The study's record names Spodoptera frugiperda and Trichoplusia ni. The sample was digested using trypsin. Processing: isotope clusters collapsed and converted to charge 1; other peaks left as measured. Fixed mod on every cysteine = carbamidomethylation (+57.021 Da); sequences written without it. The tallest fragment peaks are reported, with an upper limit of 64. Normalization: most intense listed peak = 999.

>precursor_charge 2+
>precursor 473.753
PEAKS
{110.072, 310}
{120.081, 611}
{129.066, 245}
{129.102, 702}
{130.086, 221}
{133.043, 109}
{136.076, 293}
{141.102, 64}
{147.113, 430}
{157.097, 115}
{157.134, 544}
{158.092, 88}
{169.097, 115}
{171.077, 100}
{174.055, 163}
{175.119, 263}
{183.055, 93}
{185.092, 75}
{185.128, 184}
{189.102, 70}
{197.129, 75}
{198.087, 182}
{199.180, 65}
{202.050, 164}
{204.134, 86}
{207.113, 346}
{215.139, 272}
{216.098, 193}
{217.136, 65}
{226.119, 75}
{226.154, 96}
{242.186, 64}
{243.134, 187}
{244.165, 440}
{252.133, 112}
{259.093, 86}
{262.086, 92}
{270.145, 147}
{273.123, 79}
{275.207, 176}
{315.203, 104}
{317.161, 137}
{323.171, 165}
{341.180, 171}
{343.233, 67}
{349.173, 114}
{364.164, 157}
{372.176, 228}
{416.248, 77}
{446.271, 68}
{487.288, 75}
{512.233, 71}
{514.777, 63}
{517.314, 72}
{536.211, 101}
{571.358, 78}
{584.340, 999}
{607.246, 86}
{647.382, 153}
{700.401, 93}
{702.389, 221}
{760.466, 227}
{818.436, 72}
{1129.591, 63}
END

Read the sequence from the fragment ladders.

Neutral precursor mass: 945.491 Da, from m/z 473.753 at charge 2+.

Starting from water plus a proton (19.018), the y series reads from the C-terminus:
y1 147.113: +128.095 = K
y2 244.165: +97.052 = P
y3 315.203: +71.038 = A
y4 416.248: +101.045 = T
y5 487.288: +71.040 = A
y6 584.340: +97.052 = P
y8 818.436: +234.096 = a gap that fits A + Y, or F + S, or H + P (order open)
Remainder from the last y ion to MH+: 128.06 = a gap that fits Q, or A + G (order open)

b-ion series, N-terminus onward, starting at 1.007 (a proton):
b(n) 129.066: +128.059 = a gap that fits Q, or A + G (order open)
b(n) 216.098: +87.032 = S

Between the cleavages of b 216.098 and y 584.340, by the precursor mass: 147.07 = F

These steps get as far as [128.059 Da]SFPATAPK, leaving the gaps open.

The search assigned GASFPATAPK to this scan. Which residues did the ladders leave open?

128.059 = GA (calculated 128.059)
Its calculated mass is 945.492 Da, and the precursor gives 945.491.

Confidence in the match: 0.99
What each peak is: {"y6": 584.340, "y1-H2O": 129.102, "imm F": 120.081, "y2": 244.165, "y1": 147.113, "b2": 129.066, "y1-NH3": 130.086, "b3": 216.098, "b3-H2O": 198.087, "PATA internal": 341.180, "PAT internal": 270.145, "PAT-H2O internal": 252.133, "y3": 315.203, "y2-H2O": 226.154, "y4": 416.248, "y5": 487.288, "y8": 818.436}